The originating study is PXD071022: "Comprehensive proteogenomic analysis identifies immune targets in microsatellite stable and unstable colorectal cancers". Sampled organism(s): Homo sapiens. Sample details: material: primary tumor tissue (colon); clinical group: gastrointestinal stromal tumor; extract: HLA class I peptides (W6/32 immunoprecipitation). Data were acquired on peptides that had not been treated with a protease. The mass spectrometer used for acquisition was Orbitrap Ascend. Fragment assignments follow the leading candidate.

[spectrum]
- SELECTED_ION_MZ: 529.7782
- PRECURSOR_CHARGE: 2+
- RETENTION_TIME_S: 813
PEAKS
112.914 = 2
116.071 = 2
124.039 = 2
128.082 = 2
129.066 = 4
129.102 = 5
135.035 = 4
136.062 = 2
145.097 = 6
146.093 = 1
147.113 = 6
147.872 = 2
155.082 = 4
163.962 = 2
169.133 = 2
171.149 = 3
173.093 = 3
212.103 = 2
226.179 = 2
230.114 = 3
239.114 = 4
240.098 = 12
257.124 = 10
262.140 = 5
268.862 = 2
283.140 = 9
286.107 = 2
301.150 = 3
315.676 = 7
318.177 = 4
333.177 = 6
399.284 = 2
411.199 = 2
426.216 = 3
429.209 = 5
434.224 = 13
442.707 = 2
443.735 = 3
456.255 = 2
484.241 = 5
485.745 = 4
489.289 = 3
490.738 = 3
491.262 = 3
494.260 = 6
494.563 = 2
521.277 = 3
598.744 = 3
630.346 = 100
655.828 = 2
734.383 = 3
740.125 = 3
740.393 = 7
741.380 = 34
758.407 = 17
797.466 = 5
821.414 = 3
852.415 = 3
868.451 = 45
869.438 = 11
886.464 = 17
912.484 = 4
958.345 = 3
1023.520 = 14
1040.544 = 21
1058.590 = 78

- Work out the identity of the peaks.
  147.113 -> y1 +K | 262.140 -> y2 +D | 333.177 -> y3 +A | 434.224 -> y4 +T | 630.346 -> y6 +PV | 315.676 -> y6^2+ | 758.407 -> y7 +Q | 886.464 -> y8 +Q | 443.735 -> y8^2+ | 494.260 -> y9^2+ +T | 173.093 -> b2 +AT | 301.150 -> b3 +Q | 429.209 -> b4 +Q | 129.102 -> y1-H2O | 740.393 -> y7-H2O | 741.380 -> y7-NH3 | 868.451 -> y8-H2O | 869.438 -> y8-NH3 | 485.745 -> y9-NH3^2+ | 155.082 -> b2-H2O | 283.140 -> b3-H2O | 411.199 -> b4-H2O | 145.097 -> a2 | 212.103 -> internal TQ-H2O | 230.114 -> internal TQ | 257.124 -> internal QQ | 484.241 -> internal PVTAD

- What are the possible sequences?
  {"ATQQPVTADK": 0.99}

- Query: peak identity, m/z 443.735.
  m/z: 443.735 | Ion: y8^2+ | Description: the last 8 residues (QQPVTADK), charge 2+

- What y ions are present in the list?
  y1, y2, y3, y4, y6, y7, y8 and y9.

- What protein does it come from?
  WW domain-containing adapter protein with coiled-coil (WAC, Q9BTA9), residues 494 to 503.